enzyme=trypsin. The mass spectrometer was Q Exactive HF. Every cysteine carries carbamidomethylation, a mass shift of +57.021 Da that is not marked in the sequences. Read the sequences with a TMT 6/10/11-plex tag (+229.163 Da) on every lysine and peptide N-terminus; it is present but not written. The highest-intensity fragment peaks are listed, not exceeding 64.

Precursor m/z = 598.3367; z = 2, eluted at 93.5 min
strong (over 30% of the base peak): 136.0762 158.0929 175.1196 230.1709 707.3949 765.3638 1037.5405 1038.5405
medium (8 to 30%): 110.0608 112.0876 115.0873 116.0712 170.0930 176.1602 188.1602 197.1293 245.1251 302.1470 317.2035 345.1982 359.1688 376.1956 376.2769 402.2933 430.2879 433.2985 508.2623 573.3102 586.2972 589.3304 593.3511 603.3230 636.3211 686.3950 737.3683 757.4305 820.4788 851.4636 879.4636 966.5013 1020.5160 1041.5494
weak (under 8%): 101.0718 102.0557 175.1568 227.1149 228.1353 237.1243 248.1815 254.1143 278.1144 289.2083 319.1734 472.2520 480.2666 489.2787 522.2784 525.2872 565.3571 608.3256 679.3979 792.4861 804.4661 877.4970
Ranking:
- SLYNLGGSR, high
Chemical formula: C49[13C]4H87N14[15N]O16 | Explained intensity: 51% | Cleavages seen: 7 of 8 | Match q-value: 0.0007 | Observed mass: 1194.659 Da | Stretches of unproven order: G7-S8
Ions assigned: 112.09 (imm R-NH3) | 136.08 (imm Y) | 158.09 (y1-NH3) | 175.12 (y1) | 228.14 (internal LGG) | 230.17 (cleaved tag) | 245.13 (y2-NH3) | 289.21 (a1) | 302.15 (y3-NH3) | 317.20 (b1) | 319.17 (y3) | 359.17 (y4-NH3) | 376.20 (y4) | 402.29 (a2) | 430.29 (b2) | 472.25 (y5-NH3) | 489.28 (y5) | 565.36 (a3) | 586.30 (y6-NH3) | 589.33 (precursor-H2O²⁺) | 593.35 (b3) | 603.32 (y6) | 679.40 (a4) | 707.39 (b4) | 792.49 (a5) | 820.48 (b5) | 877.50 (b6) | 879.46 (y8)